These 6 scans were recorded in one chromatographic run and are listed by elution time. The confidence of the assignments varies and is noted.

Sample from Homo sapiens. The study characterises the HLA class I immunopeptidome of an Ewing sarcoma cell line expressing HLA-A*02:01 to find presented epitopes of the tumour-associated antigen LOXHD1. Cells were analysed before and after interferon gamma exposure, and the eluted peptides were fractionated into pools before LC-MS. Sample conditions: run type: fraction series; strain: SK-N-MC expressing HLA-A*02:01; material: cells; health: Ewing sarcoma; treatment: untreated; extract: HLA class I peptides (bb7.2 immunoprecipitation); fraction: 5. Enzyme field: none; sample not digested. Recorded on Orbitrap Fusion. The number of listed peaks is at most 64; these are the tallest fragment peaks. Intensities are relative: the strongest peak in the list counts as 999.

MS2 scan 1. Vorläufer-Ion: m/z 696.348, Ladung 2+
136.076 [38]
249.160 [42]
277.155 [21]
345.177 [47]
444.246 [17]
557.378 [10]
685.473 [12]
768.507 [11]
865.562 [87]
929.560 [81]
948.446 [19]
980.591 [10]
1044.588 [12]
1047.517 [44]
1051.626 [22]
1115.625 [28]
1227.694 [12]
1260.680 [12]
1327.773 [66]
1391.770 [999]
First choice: SQM(+15.99)QTSVGIVPTQ - weak, 60%
Ion assignments:
345.177 → y3
444.246 → y4
948.446 → b9
1047.517 → b10
Probable second peptide in the scan: YLADPM(+15.99)KARVVL/2 at m/z 696.39, with b2 277.155, y5 557.378, y6 685.473, y8 929.560, y9 1044.588, y10 1115.625, b11 1260.680

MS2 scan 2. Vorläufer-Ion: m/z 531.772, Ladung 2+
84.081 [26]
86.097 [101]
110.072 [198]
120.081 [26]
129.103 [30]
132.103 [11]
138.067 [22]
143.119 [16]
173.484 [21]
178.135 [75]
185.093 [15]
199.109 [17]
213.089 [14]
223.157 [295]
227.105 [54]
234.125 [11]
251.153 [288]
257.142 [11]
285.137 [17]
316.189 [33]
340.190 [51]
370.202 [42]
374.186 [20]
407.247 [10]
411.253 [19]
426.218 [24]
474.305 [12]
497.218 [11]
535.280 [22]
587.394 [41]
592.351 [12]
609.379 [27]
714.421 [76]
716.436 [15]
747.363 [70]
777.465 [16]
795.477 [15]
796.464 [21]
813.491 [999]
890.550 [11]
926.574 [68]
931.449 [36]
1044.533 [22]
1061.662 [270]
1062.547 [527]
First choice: HLHFPDPSL - very strong, 98%
Protein match: Zinc finger protein 142 (ZNF142, P52746)
Ion assignments:
86.097 → immonium L/I
110.072 → immonium H
120.081 → immonium F
132.103 → y1
223.157 → a2
251.153 → b2
316.189 → y3
370.202 → b3-H2O
374.186 → b6++
497.218 → internal HFPD
535.280 → b4
747.363 → b6
931.449 → b8
1062.547 → p

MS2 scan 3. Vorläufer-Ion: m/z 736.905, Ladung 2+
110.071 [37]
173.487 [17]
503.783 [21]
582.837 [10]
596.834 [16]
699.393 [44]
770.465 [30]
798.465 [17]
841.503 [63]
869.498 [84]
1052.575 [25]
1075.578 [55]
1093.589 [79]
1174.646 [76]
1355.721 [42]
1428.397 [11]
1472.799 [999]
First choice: RLFPANVAHSVYV - very strong, 99%
Protein match: PRELI domain-containing protein 1, mitochondrial (PRELID1, Q9Y255)
Ion assignments:
110.071 → immonium H
503.783 → b9++
596.834 → b11++
699.393 → b6
770.465 → a7
798.465 → b7
841.503 → a8
869.498 → b8
1075.578 → b10-H2O
1093.589 → b10
1174.646 → b11-H2O
1355.721 → b12
1472.799 → p

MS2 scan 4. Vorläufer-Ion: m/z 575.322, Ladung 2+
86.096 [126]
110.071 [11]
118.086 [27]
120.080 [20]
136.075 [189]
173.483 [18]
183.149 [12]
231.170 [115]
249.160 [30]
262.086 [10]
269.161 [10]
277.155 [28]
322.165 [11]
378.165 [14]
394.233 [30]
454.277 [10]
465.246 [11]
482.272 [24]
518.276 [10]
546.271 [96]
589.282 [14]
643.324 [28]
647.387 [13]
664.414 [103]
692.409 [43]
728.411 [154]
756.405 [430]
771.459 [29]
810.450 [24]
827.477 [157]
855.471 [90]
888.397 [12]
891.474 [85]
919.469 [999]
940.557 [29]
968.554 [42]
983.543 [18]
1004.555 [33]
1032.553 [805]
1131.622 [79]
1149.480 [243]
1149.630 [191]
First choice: RLM(+15.99)EPIYLV - very strong, 99%
Protein match: Elongation factor 2 (EEF2, P13639)
Ion assignments:
86.096 → immonium L/I
118.086 → y1
136.075 → immonium Y
231.170 → y2
249.160 → internal IY-CO
277.155 → internal IY
322.165 → b5++
394.233 → y3
482.272 → b4-CH4SO
518.276 → a4
546.271 → b4
643.324 → b5
692.409 → b6-CH4SO
728.411 → a6
756.405 → b6
855.471 → b7-CH4SO
891.474 → a7
919.469 → b7
968.554 → b8-CH4SO
1004.555 → a8
1032.553 → b8
1149.630 → p

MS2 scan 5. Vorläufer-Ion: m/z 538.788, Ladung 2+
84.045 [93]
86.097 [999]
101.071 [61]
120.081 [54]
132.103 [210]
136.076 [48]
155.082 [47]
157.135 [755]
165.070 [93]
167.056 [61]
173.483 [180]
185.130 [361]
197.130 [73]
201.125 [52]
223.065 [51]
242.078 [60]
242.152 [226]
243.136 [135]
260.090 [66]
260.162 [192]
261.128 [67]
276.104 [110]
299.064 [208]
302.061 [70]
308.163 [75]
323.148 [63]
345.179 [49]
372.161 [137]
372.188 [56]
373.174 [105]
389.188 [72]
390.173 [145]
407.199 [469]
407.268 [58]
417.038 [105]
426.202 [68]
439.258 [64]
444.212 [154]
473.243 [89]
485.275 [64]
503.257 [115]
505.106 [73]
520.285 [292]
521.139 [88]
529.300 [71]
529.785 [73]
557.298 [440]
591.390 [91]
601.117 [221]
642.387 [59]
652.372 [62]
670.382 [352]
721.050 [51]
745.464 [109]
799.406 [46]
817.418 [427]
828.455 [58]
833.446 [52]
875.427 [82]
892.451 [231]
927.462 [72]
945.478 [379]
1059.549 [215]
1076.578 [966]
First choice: ALGSDIIM(+15.99)QL - very strong, 99%
Protein match: Queuine tRNA-ribosyltransferase catalytic subunit 1 (QTRT1, Q9BXR0)
Ion assignments:
84.045 → immonium Q-NH3
86.097 → immonium L/I
101.071 → immonium Q
132.103 → y1
157.135 → a2
185.130 → b2
242.078 → internal GSD-H2O
242.152 → b3
243.136 → y2-NH3
260.090 → internal GSD
260.162 → y2
261.128 → internal IM(+15.99)
276.104 → internal M(+15.99)Q
373.174 → internal LGSD
389.188 → y3-H2O
390.173 → y3-NH3
407.199 → y3
426.202 → b5-H2O
444.212 → b5
503.257 → y4-NH3
520.285 → y4
529.300 → a6
529.785 → p-H2O++
557.298 → b6
642.387 → a7
652.372 → b7-H2O
670.382 → b7
799.406 → b8-H2O
817.418 → b8
828.455 → y8-CH4SO
875.427 → y8-NH3
892.451 → y8
927.462 → b9-H2O
945.478 → b9
1076.578 → p

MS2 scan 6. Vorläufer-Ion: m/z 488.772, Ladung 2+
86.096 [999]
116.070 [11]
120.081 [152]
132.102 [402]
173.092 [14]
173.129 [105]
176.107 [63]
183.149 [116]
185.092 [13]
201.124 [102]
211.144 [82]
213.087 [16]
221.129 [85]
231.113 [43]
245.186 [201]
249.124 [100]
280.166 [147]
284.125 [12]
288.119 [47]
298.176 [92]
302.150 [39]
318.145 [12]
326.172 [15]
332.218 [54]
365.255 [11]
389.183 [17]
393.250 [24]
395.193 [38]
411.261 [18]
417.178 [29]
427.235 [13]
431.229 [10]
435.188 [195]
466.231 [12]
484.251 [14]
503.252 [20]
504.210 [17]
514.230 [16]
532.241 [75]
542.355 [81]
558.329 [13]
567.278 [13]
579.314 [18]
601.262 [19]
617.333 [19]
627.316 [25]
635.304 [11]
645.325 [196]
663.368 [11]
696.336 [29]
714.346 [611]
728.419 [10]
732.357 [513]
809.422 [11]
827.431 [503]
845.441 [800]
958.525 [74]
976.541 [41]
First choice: FTADPLSLL - very strong, 99%
Protein match: Arf-GAP with Rho-GAP domain, ANK repeat and PH domain-containing protein 1 (ARAP1, Q96P48)
Ion assignments:
86.096 → immonium L/I
120.081 → immonium F
132.102 → y1
173.092 → internal TA
173.129 → internal LS-CO
183.149 → internal PL-CO
185.092 → internal DP-CO
201.124 → internal LS
211.144 → internal PL
213.087 → internal DP
221.129 → a2
231.113 → b2-H2O
245.186 → y2
249.124 → b2
280.166 → internal PLS-H2O
284.125 → internal ADP
288.119 → internal TAD
298.176 → internal PLS
302.150 → b3-H2O
326.172 → internal DPL
332.218 → y3
411.261 → internal PLSL
417.178 → b4-H2O
435.188 → b4
514.230 → b5-H2O
532.241 → b5
542.355 → y5
617.333 → a6
627.316 → b6-H2O
645.325 → b6
714.346 → b7-H2O
728.419 → y7
732.357 → b7
827.431 → b8-H2O
845.441 → b8
976.541 → p